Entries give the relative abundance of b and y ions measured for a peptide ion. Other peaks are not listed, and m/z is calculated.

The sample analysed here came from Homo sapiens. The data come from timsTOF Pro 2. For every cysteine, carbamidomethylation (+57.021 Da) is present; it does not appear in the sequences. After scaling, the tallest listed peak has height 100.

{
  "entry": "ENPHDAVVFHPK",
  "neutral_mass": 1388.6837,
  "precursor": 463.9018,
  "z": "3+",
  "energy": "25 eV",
  "peaks": [[244.17, 30, "y2"], [314.18, 100, "y5++"], [381.22, 25, "y3"], [525.28, 50, "y9++"], [528.29, 40, "y4"], [573.81, 53, "y10++"], [627.36, 28, "y5"], [664.27, 37, "b6"], [726.43, 54, "y6"], [763.34, 44, "b7"], [797.47, 4, "y7"], [912.49, 8, "y8"]]
}

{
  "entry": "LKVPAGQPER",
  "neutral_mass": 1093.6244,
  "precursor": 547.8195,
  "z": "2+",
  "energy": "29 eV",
  "peaks": [[341.25, 64, "b3"], [586.29, 54, "y5"], [694.42, 71, "b7"], [754.38, 96, "y7"], [853.45, 100, "y8"]]
}

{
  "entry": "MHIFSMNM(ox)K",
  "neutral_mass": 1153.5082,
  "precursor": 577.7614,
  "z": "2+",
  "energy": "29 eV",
  "peaks": [[269.11, 100, "b2"], [294.15, 60, "y2"], [382.19, 72, "b3"], [626.26, 34, "y5"], [773.33, 67, "y6"], [861.37, 28, "b7"], [886.42, 47, "y7"]]
}

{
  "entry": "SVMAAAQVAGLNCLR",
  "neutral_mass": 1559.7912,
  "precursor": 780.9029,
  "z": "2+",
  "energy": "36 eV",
  "peaks": [[318.15, 46, "b3"], [389.19, 23, "b4"], [448.23, 72, "y3"], [460.22, 40, "b5"], [531.26, 46, "b6"], [562.28, 28, "y4"], [659.32, 14, "b7"], [675.36, 29, "y5"], [732.38, 100, "y6"], [758.39, 37, "b8"], [803.42, 67, "y7"], [902.49, 45, "y8"], [999.53, 48, "b11"], [1030.55, 53, "y9"], [1101.58, 42, "y10"], [1113.57, 46, "b12"], [1172.62, 38, "y11"], [1243.66, 20, "y12"]]
}

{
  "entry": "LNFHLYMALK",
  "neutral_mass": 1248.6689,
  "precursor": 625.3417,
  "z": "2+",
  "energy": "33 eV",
  "peaks": [[228.13, 100, "b2"], [462.27, 36, "y4"], [512.26, 36, "b4"], [625.34, 44, "y5"], [625.35, 33, "b5"], [738.42, 21, "y6"], [788.41, 53, "b6"], [875.48, 39, "y7"], [919.45, 20, "b7"], [990.49, 62, "b8"], [1103.57, 42, "b9"], [1136.59, 51, "y9"]]
}

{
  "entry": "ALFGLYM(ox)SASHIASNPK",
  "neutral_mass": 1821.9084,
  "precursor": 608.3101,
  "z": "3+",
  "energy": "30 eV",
  "peaks": [[332.20, 24, "b3"], [389.22, 28, "b4"], [427.23, 48, "y8++"], [445.24, 21, "y4"], [462.75, 71, "y9++"], [516.28, 24, "y5"], [579.78, 56, "y11++"], [629.36, 29, "y6"], [654.33, 50, "b12++"], [661.31, 100, "y12++"], [717.86, 41, "y13++"], [746.37, 90, "y14++"], [766.42, 25, "y7"], [819.90, 43, "y15++"], [853.45, 36, "y8"], [924.49, 30, "y9"], [1011.52, 5, "y10"], [1158.56, 26, "y11"], [1194.56, 41, "b11"]]
}